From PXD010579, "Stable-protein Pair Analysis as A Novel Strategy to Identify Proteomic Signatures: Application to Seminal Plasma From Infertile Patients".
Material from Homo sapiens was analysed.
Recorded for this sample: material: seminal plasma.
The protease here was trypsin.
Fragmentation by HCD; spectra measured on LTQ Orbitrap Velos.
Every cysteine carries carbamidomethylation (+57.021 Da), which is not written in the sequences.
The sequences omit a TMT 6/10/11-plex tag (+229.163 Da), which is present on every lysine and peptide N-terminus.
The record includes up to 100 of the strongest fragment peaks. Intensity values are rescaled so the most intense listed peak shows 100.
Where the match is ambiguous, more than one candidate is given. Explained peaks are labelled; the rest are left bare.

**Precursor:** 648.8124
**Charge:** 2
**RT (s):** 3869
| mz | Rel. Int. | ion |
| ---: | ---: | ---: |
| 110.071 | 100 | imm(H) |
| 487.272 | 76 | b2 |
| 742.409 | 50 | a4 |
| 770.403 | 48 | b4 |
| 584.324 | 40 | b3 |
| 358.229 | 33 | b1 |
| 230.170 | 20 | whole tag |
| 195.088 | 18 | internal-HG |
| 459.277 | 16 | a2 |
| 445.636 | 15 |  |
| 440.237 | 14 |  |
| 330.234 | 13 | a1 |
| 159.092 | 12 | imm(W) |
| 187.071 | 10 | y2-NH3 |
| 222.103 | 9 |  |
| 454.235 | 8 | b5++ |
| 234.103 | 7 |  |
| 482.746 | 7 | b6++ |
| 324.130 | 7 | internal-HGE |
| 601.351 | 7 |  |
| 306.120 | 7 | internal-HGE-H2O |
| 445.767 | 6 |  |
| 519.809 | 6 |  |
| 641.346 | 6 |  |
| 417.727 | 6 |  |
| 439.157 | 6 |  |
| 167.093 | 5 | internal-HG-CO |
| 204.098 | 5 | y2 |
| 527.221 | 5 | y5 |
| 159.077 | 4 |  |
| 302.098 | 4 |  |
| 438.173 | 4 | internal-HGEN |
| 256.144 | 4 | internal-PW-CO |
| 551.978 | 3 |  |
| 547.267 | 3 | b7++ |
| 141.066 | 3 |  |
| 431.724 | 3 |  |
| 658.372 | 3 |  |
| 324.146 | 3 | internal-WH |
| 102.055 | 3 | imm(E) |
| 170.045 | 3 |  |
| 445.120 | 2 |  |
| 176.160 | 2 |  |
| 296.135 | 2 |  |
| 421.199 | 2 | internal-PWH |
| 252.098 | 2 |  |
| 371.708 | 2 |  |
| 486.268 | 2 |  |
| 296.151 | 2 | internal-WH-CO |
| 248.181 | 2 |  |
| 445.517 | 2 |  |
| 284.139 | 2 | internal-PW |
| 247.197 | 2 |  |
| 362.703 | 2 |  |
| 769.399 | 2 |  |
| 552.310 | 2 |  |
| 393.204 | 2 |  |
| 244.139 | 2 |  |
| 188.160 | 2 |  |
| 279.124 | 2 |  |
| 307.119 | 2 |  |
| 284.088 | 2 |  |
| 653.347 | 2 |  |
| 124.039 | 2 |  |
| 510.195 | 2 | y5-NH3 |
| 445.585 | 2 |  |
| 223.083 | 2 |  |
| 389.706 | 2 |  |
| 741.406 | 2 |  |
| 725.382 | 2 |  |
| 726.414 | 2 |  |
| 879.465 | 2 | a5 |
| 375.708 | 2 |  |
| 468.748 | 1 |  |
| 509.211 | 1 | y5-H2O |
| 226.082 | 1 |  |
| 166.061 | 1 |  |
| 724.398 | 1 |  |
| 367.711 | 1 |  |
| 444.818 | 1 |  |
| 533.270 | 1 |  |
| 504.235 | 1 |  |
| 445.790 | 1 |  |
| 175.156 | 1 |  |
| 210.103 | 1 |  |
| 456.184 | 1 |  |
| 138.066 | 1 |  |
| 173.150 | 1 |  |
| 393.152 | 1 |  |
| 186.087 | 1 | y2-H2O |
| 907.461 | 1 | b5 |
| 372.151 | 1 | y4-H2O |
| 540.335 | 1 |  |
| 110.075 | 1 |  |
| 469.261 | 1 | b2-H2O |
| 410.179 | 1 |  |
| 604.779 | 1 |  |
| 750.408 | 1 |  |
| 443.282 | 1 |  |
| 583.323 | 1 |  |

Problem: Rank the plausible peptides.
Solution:
1. QEPWHGENA (confidence 98%)

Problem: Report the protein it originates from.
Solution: Semenogelin-1 (SEMG1, P04279), residues 395 to 403.